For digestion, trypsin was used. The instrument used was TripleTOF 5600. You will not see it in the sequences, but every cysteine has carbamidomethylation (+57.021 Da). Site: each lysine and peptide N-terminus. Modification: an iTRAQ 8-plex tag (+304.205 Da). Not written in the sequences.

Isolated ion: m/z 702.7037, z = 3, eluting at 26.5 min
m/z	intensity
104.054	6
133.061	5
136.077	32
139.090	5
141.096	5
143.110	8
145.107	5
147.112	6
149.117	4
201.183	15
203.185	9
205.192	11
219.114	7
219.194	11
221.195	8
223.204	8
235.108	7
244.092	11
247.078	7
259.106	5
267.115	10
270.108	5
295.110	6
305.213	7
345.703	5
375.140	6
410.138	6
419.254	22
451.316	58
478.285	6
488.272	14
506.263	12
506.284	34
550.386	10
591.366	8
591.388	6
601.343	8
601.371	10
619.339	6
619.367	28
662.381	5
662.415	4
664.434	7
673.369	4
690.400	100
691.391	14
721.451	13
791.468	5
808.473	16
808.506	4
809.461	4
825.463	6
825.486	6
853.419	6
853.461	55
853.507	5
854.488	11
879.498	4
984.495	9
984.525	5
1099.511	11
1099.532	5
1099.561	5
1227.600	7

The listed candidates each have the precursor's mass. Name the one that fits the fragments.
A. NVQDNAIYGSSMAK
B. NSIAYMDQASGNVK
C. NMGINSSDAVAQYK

B = NSIAYMDQASGNVK. Totals of matched b and y ions: 3 for A, 13 for B and 2 for C.

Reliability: near certain
Peaks accounted for: 104.054: immonium M; 136.077: immonium Y; 235.108: int AY; 244.092: int DQ; 267.115: int YM-CO; 295.110: int YM; 305.213: cleaved tag; 410.138: int YMD; 419.254: b1; 451.316: y1; 478.285: a2; 488.272: b2-H2O; 506.284: b2; 550.386: y2; 591.366: a3; 601.371: b3-H2O; 619.367: b3; 662.415: a4; 664.434: y3; 673.369: b4-NH3; 690.400: b4; 721.451: y4; 791.468: y5-NH3; 808.473: y5; 853.461: b5; 879.498: y6; 984.525: b6; 1099.532: b7; 1227.600: b8